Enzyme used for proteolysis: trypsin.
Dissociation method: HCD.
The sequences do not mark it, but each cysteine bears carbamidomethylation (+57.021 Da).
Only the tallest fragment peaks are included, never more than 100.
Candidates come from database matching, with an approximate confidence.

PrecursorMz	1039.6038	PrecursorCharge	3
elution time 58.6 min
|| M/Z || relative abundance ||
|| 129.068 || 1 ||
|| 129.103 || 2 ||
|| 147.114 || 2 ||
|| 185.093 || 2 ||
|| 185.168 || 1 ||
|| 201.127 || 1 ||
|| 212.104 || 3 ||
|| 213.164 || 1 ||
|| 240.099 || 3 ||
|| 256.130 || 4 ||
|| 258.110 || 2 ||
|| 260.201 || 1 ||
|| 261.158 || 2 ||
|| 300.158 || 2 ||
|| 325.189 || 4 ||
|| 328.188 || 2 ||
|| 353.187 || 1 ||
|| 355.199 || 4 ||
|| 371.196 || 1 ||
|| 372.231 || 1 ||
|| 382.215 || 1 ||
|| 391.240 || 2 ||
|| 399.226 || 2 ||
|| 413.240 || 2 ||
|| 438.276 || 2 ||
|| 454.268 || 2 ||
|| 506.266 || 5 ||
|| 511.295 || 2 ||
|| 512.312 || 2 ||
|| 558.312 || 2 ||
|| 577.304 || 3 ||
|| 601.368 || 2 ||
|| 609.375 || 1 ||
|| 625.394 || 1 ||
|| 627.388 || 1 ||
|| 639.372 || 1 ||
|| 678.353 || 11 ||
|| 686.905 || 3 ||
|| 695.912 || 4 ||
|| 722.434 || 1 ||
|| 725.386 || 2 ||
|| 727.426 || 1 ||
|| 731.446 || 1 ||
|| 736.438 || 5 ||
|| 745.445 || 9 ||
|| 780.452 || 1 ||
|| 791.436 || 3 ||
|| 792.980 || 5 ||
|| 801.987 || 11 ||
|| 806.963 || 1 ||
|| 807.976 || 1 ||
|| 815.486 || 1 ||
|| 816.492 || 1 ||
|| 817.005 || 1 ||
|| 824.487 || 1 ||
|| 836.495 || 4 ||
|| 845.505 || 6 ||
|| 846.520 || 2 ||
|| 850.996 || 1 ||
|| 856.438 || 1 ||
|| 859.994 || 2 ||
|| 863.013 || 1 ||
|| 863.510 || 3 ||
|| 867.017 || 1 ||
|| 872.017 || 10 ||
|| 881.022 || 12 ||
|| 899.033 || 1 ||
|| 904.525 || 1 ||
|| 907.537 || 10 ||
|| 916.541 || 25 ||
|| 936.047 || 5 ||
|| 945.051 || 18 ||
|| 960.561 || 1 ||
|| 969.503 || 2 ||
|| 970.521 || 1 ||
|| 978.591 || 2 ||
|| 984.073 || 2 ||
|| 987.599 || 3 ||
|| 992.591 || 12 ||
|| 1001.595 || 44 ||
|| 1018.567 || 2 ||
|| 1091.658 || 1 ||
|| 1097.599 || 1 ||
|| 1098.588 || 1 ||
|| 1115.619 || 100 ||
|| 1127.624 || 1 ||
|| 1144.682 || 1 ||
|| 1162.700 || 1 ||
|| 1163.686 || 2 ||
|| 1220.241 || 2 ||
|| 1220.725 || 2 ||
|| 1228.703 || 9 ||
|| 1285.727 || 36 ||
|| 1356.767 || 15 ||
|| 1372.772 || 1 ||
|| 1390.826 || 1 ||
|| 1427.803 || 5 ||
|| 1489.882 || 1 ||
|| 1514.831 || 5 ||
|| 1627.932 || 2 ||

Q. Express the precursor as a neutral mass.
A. 3115.790 Da, where the mass equals 3 times (m/z − 1.00728).

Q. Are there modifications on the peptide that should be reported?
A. The answer is no.

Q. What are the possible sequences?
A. {"EQLKKHTILADIVISAAGIPNLITADMIK": "very strong"}

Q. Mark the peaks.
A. y1 147.114; y2 260.201; y3 391.240; y4 506.266; y5 577.304; y6 678.353; y7 791.436; y8 904.525; y9 1018.567; y10 1115.619; y10^2 558.312; y11 1228.703; y12 1285.727; y13 1356.767; y14 1427.803; y15 1514.831; y16 1627.932; b2 258.110; b3 371.196; b5 627.388; b9 1091.658; b10 1162.700; b11^2 639.372; b12 1390.826; b12^2 695.912; b13 1489.882; b13^2 745.445; b14^2 801.987; b15^2 845.505; b16^2 881.022; b17^2 916.541; b18^2 945.051; b19^2 1001.595; b22^2 1163.686; b23^2 1220.241; y1-H2O 129.103; y10-H2O 1097.599; y10-NH3 1098.588; b2-H2O 240.099; b3-H2O 353.187; b5-H2O 609.375; b8-H2O 960.561; b10-H2O 1144.682; b12-H2O^2 686.905; b13-H2O^2 736.438; b14-H2O^2 792.980; b15-H2O^2 836.495; b16-H2O^2 872.017; b17-H2O^2 907.537; b18-H2O^2 936.047; b19-H2O^2 992.591; internal-AG 129.068; internal-PN 212.104; internal-LAD 300.158; internal-IPN 325.189; internal-DIV 328.188; internal-ADIV 399.226; internal-ILAD 413.240; internal-IPNL 438.276

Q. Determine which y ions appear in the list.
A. y1, y2, y3, y4, y5, y6, y7, y8, y9, y10, y11, y12, y13, y14, y15 and y16.

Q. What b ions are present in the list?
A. b2, b3, b5, b9, b10, b11, b12, b13, b14, b15, b16, b17, b18, b19, b22 and b23.